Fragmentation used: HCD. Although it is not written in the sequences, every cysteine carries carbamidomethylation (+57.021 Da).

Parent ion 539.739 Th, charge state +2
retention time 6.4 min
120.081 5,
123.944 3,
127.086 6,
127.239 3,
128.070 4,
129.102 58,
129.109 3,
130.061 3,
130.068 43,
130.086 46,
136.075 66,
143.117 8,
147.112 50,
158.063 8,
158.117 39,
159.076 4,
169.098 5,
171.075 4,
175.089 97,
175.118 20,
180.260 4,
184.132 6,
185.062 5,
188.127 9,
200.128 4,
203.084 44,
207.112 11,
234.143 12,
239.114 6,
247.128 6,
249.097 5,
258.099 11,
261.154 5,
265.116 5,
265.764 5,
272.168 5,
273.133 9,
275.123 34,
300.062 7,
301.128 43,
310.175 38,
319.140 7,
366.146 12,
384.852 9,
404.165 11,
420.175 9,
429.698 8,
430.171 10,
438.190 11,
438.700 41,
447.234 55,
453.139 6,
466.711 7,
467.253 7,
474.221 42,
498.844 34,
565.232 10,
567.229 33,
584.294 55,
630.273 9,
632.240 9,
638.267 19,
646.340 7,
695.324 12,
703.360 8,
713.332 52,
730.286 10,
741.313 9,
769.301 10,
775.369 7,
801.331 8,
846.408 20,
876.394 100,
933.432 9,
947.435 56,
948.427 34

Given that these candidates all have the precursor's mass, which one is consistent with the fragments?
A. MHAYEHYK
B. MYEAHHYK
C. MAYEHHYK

C; MAYEHHYK.

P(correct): 99%
Peak labels: y1-H2O+ 129.102; y1-NH3+ 130.086; immonium Y 136.075; y1+ 147.112; a2+ 175.089; b2+ 203.084; internal HH-CO 247.128; internal HY-CO 273.133; internal HH 275.123; internal HY 301.128; y2+ 310.175; b3+ 366.146; internal EHH 404.165; y6-H2O++ 429.698; internal YEH 430.171; y6++ 438.700; y3+ 447.234; y7++ 474.221; internal YEHH 567.229; y4+ 584.294; b5+ 632.240; y5-H2O+ 695.324; y5+ 713.332; a6+ 741.313; b6+ 769.301; y6+ 876.394; y7+ 947.435